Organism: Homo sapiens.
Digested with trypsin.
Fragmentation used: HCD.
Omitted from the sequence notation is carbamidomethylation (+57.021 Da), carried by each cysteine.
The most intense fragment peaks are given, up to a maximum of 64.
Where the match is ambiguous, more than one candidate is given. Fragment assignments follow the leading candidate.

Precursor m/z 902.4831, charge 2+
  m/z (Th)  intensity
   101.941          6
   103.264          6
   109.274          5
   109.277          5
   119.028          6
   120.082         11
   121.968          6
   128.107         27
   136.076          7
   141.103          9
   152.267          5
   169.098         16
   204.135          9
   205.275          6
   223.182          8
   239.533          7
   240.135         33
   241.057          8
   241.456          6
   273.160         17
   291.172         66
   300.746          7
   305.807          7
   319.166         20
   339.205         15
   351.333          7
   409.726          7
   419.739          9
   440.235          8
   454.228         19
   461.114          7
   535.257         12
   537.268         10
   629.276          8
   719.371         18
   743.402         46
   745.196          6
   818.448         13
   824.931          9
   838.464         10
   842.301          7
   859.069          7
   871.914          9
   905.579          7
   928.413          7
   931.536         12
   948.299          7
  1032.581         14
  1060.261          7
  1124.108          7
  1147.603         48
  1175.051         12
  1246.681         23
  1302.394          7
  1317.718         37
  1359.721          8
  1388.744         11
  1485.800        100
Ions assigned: y2 +GK 204.135, y5 +MAE 535.257, y7 +AI 719.371, y8 +V 818.448, y8(2+) 409.726, y9 +I 931.536, y10 +T 1032.581, y11 +D 1147.603, y12 +V 1246.681, y13 +A 1317.718, y14 +A 1388.744, y15 +P 1485.800, y15(2+) 743.402, y16(2+) +Y 824.931, b2 +(ac)-LY 319.166, a1 128.107, a2 291.172, int. PA-CO 141.103, int. PA 169.098, int. PAA 240.135, int. PAAV 339.205, int. PAAVD 454.228, Y immonium 136.076
Best candidate: (ac)-LYPAAVDTIVAIMAEGK
Reliability: 0.99
Calculated monoisotopic mass: 1802.9488 Da
Share of listed intensity explained: 68%
Cleavages seen: 12 of 16
Protein match: Malignant T-cell-amplified sequence 1 (MCTS1, Q9ULC4)
Protein positions: 123-139
Taxon: Homo sapiens
Precursor neutral mass: 1802.952 Da